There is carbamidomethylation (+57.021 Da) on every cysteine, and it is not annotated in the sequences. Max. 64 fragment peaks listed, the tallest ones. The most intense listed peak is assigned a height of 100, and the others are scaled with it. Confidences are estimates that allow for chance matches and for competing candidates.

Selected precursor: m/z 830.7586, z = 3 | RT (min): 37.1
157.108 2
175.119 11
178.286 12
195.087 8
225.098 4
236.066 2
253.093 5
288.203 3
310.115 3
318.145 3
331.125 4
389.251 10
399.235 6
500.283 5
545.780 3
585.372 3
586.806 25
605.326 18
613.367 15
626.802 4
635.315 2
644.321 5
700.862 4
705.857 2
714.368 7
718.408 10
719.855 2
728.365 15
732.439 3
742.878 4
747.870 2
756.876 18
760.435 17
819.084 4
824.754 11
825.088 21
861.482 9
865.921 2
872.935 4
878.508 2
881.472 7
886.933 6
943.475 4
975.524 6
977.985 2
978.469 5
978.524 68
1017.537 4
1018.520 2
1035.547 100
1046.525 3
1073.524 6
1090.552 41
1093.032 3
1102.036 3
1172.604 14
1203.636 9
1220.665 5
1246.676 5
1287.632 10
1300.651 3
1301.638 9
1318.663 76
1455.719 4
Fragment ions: 175.119 [y1 +R], 288.203 [y2 +L], 389.251 [y3 +T], 605.326 [y5 +SE], 718.408 [y6 +I], 881.472 [y7 +Y], 978.524 [y8 +P], 1035.547 [y9 +G], 1172.604 [y10 +H], 586.806 [y10²⁺], 1287.632 [y11 +D], 644.321 [y11²⁺], 700.862 [y12²⁺ +L], 865.921 [y15²⁺ +TND], 1046.525 [y18²⁺ +TLF], 399.235 [b3 +RIE], 500.283 [b4 +T], 613.367 [b5 +L], 760.435 [b6 +F], 861.482 [b7 +T], 975.524 [b8 +N], 1090.552 [b9 +D], 545.780 [b9²⁺], 1203.636 [b10 +L], 1318.663 [b11 +D], 1455.719 [b12 +H], 728.365 [b12²⁺], 756.876 [b13²⁺ +G], 886.933 [b15²⁺ +PY], 943.475 [b16²⁺ +I], 1102.036 [b19²⁺ +SET], 157.108 [y1-H2O], 1017.537 [y9-H2O], 1018.520 [y9-NH3], 635.315 [y11-H2O²⁺], 1073.524 [b9-NH3], 1300.651 [b11-H2O], 1301.638 [b11-NH3], 719.855 [b12-NH3²⁺], 747.870 [b13-H2O²⁺], 977.985 [b17-H2O²⁺], 978.469 [b17-NH3²⁺], 1093.032 [b19-H2O²⁺], 585.372 [a5], 732.439 [a6], 824.754 [precursor-H2O³⁺], 825.088 [precursor-NH3³⁺], 195.087 [internal HG], 225.098 [internal DH-CO], 253.093 [internal DH], 310.115 [internal DHG], 318.145 [internal GPY], 331.125 [internal TND]
Candidate peptides:
  RIETLFTNDLDHGPYISETLR (0.99)
Modifications: none
Chemical formula: C110H172N30O36
Error: -0.4 ppm
Matched intensity: 92%
Backbone bonds with an ion: 17 of 20
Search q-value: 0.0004
Protein match: DNA-directed RNA polymerase subunit beta (rpoB, P0A8V4)
Position in protein: 332-352
Species: Escherichia coli

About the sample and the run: Biological source: Escherichia coli. Sample details: run type: fraction series; strain: K12; material: affinity pull-down eluate from cell lysate; genotype: SPA-tagged nusG; treatment: anti-FLAG pull-down, bait NusG; extract: sulfo-SDA crosslinked tryptic peptides, peptide size exclusion fraction; fraction: SEC fraction 06. Enzyme: trypsin. The data come from Orbitrap Fusion Lumos.